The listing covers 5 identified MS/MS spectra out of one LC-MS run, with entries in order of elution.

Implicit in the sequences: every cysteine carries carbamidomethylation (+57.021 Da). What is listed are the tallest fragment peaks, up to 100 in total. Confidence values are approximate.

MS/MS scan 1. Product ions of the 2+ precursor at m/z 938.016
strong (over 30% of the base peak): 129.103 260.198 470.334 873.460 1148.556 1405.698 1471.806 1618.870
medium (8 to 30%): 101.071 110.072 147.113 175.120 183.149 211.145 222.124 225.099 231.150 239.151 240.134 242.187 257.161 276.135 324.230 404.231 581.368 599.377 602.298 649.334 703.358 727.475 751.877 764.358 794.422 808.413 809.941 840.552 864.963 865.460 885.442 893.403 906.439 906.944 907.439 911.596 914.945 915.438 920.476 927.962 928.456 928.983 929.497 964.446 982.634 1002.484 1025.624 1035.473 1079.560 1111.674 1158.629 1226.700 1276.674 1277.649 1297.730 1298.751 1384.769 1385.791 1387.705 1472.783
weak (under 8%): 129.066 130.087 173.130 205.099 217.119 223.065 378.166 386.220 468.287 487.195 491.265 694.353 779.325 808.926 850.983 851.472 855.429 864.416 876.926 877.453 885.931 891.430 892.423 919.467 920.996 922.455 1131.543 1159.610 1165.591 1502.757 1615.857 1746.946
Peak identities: 147.113 = y1 +K; 260.198 = y2 +I; 470.334 = y4 +PI; 599.377 = y5 +E; 727.475 = y6 +K; 840.552 = y7 +L; 911.596 = y8 +A; 982.634 = y9 +A; 1111.674 = y10 +E; 1226.700 = y11 +D; 1297.730 = y12 +A; 1384.769 = y13 +S; 1471.806 = y14 +S; 1618.870 = y15 +F; 809.941 = y15++; 1746.946 = y16 +Q; 257.161 = b2 +KQ; 404.231 = b3 +F; 491.265 = b4 +S; 649.334 = b6 +SA; 764.358 = b7 +D; 893.403 = b8 +E; 964.446 = b9 +A; 1035.473 = b10 +A; 1148.556 = b11 +L; 1276.674 = b12 +K; 1405.698 = b13 +E; 703.358 = b13++; 1502.757 = b14 +P; 751.877 = b14++; 1615.857 = b15 +I; 808.413 = b15++; 864.963 = b16++ +I; 129.103 = y1-H2O; 130.087 = y1-NH3; 242.187 = y2-H2O; 581.368 = y5-H2O; 865.460 = y16-NH3++; 239.151 = b2-H2O; 240.134 = b2-NH3; 386.220 = b3-H2O; 1131.543 = b11-NH3; 1387.705 = b13-H2O; 694.353 = b13-H2O++; 929.497 = parent-NH3++; 183.149 = internal PI-CO; 211.145 = internal PI; 276.135 = internal QF; 324.230 = internal PII; 101.071 = immonium Q
Candidates, best first:
#1 KQFSSADEAALKEPIIK (confident, 99%)
Theoretical neutral mass: 1874.0149 Da; Bonds covered: 16 of 16; From protein: Methylcrotonoyl-CoA carboxylase beta chain, mitochondrial (MCCC2, Q9HCC0); Measured neutral mass: 1874.017 Da; Order not shown by the fragments: none

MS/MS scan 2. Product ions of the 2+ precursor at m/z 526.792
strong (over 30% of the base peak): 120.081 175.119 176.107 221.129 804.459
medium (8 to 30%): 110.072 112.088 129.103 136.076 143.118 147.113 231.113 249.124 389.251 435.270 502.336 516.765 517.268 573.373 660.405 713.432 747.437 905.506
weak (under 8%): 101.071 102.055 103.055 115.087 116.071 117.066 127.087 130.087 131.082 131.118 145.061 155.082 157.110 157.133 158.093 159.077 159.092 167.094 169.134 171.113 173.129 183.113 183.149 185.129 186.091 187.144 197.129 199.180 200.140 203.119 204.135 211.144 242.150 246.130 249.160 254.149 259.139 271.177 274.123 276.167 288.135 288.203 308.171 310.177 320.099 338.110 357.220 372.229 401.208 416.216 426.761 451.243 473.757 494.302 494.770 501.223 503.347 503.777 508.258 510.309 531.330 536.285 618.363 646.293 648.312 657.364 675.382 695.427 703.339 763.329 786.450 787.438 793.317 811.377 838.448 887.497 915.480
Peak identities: 175.119 = y1 +R; 276.167 = y2 +T; 389.251 = y3 +L; 502.336 = y4 +L; 573.373 = y5 +A; 660.405 = y6 +S; 747.437 = y7 +S; 804.459 = y8 +G; 905.506 = y9 +T; 249.124 = b2 +FT; 157.110 = y1-H2O; 158.093 = y1-NH3; 259.139 = y2-NH3; 786.450 = y8-H2O; 787.438 = y8-NH3; 887.497 = y9-H2O; 231.113 = b2-H2O; 288.135 = b3-H2O; 221.129 = a2; 117.066 = internal GS-CO; 131.082 = internal TG-CO; 145.061 = internal GS; 157.133 = internal AL-CO; 159.077 = internal TG; 185.129 = internal AL; 112.088 = immonium R-NH3; 120.081 = immonium F
Candidates, best first:
#1 FTGSSALLTR (confident, 99%)
Theoretical neutral mass: 1051.5662 Da; Bonds covered: 9 of 9; From protein: Trifunctional enzyme subunit alpha, mitochondrial (HADHA, P40939); Measured neutral mass: 1051.569 Da; Order not shown by the fragments: none

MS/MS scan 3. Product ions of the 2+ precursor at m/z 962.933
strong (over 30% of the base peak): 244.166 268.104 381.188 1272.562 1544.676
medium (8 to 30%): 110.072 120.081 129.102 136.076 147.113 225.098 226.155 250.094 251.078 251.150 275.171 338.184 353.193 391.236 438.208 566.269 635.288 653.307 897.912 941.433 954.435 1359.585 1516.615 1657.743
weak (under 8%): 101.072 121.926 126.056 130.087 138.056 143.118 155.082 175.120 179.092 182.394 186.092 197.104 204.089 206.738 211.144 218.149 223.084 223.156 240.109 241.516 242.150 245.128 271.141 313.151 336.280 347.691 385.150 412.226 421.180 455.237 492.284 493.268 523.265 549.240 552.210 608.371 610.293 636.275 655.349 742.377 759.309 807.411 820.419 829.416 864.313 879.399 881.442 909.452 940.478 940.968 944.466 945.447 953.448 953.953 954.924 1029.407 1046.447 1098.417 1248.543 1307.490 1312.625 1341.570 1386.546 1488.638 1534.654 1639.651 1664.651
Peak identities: 147.113 = y1 +K; 244.166 = y2 +P; 391.236 = y3 +F; 492.284 = y4 +T; 655.349 = y5 +Y; 742.377 = y6 +S; 829.416 = y7 +S; 1046.447 = y9 +GC; 1272.562 = y11 +PE; 1359.585 = y12 +S; 1544.676 = y14 +GQ; 1657.743 = y15 +L; 897.912 = y16++ +H; 268.104 = b2 +(carb)-SH; 381.188 = b3 +L; 438.208 = b4 +G; 566.269 = b5 +Q; 653.307 = b6 +S; 879.399 = b8 +PE; 129.102 = y1-H2O; 130.087 = y1-NH3; 226.155 = y2-H2O; 1341.570 = y12-H2O; 250.094 = b2-H2O; 549.240 = b5-NH3; 635.288 = b6-H2O; 636.275 = b6-NH3; 1516.615 = b14-H2O; 759.309 = b14-NH3++; 1664.651 = b15-NH3; 240.109 = a2; 353.193 = a3; 223.156 = internal HL-CO; 245.128 = internal FP; 251.150 = internal HL; 313.151 = internal QSP; 101.072 = immonium Q; 110.072 = immonium H; 120.081 = immonium F; 136.076 = immonium Y
Candidates, best first:
#1 (carb)-SHLGQSPEGCSSYTFPK (confident, 99%)
Theoretical neutral mass: 1923.8421 Da; Bonds covered: 14 of 16; From protein: Enoyl-CoA delta isomerase 2 (ECI2, O75521); Measured neutral mass: 1923.851 Da; Order not shown by the fragments: P7-E8, G9-C10

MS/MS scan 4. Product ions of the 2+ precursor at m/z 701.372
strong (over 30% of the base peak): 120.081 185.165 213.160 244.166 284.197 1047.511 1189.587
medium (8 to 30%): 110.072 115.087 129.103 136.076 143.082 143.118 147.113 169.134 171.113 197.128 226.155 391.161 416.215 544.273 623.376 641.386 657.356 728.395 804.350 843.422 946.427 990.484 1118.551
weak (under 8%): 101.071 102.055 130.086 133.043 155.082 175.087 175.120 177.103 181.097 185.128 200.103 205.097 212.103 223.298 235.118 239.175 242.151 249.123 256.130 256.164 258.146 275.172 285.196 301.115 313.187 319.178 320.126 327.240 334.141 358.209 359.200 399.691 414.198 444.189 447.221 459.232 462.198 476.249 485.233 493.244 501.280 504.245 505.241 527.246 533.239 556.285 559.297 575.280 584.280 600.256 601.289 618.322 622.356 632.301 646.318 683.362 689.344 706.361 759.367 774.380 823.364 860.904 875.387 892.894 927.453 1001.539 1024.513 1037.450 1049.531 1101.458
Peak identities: 147.113 = y1 +K; 244.166 = y2 +P; 416.215 = y4 +GD; 544.273 = y5 +Q; 657.356 = y6 +L; 728.395 = y7 +A; 843.422 = y8 +D; 990.484 = y9 +F; 1047.511 = y10 +G; 1118.551 = y11 +A; 1189.587 = y12 +A; 213.160 = b2 +LV; 284.197 = b3 +A; 129.103 = y1-H2O; 130.086 = y1-NH3; 226.155 = y2-H2O; 527.246 = y5-NH3; 185.165 = a2; 115.087 = internal AA-CO; 143.082 = internal AA; 143.118 = internal VA-CO; 171.113 = internal VA; 177.103 = internal GF-CO; 185.128 = internal AL; 200.103 = internal AAG; 205.097 = internal GF; 242.151 = internal LQ; 301.115 = internal QGD; 313.187 = internal ALQ; 320.126 = internal GFD; 334.141 = internal FDA; 391.161 = internal AGFD; 414.198 = internal LQGD; 101.071 = immonium Q; 120.081 = immonium F
Candidates, best first:
#1 LVAAGFDALQGDPK (confident, 99%)
Theoretical neutral mass: 1400.7300 Da; Bonds covered: 11 of 13; From protein: Protein deacetylase HDAC6 (HDAC6, Q9UBN7); Measured neutral mass: 1400.729 Da; Order not shown by the fragments: L1-V2, G11-D12

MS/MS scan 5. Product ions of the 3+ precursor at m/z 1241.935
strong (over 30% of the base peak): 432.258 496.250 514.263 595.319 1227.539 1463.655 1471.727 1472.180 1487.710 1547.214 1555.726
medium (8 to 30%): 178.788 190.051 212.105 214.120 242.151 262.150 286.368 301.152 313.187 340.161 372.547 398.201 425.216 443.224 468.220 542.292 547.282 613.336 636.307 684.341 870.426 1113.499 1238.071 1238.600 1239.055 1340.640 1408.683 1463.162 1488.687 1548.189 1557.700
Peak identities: 262.150 = y2 +SR; 432.258 = y4 +AV; 547.282 = y5 +D; 684.341 = y6 +H; 870.426 = y7 +W; 1113.499 = y9 +NE; 1227.539 = y10 +N; 1340.640 = y11 +I; 1487.710 = y12 +F; 1238.071 = y20++; 1555.726 = y26++; 214.120 = b3 +AAA; 443.224 = b5 +TQ; 514.263 = b6 +A; 613.336 = b7 +V; 1463.162 = y24-NH3++; 1547.214 = y26-NH3++; 425.216 = b5-H2O; 496.250 = b6-H2O; 595.319 = b7-H2O; 212.105 = internal PN; 242.151 = internal QI; 301.152 = internal ATQ; 340.161 = internal PNQ; 468.220 = internal PNQQ; 636.307 = internal PAPNQQ; 1463.655 = y24-NH3++ 13C
Candidates, best first:
#1 AAATQAVPAPNQQPEVFCNQIFINNEWHDAVSR isolated at M+1 (probable, 90%)
Theoretical neutral mass: 3721.7696 Da; Bonds covered: 14 of 32; From protein: Aldehyde dehydrogenase, mitochondrial (ALDH2, P05091); Measured neutral mass: 3722.783 Da (M+1 peak); Order not shown by the fragments: T4-Q5, P8-Q13, P14-I21, N25-E26, A30-V31, S32-R33

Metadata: The material is from Homo sapiens. Recorded for this sample: material: liver tissue; method: LC-MS/MS, Q Exactive HF. The fragments were produced by HCD.